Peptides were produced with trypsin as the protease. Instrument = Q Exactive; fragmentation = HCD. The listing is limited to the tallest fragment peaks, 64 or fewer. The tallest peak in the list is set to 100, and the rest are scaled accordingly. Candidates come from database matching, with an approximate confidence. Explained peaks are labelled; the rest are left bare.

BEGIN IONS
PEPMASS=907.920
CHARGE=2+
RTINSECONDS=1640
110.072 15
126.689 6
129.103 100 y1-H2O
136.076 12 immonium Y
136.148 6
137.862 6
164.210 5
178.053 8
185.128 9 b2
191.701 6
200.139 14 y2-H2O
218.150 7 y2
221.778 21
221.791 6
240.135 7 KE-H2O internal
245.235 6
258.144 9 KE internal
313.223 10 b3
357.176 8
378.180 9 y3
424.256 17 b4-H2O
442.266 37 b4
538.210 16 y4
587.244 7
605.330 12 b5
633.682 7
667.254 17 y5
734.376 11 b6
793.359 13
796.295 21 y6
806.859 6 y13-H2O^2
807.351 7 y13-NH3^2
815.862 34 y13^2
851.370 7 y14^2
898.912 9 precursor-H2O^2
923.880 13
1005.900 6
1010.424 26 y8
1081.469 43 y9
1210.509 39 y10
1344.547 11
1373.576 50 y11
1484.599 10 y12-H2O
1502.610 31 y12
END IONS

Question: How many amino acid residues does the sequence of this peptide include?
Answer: 15 residues in total.

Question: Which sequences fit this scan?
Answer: LAKEYEATLEEC(cam)C(cam)AK (99%)

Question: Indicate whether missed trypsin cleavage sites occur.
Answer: 1 missed, following K3.

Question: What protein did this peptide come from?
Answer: Albumin (ALB, P02769, Bos taurus), residues 372 to 386.

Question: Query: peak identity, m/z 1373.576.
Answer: The peak at m/z 1373.576 is assigned to y11, which represents the last 11 residues (YEATLEECCAK), charge 1+.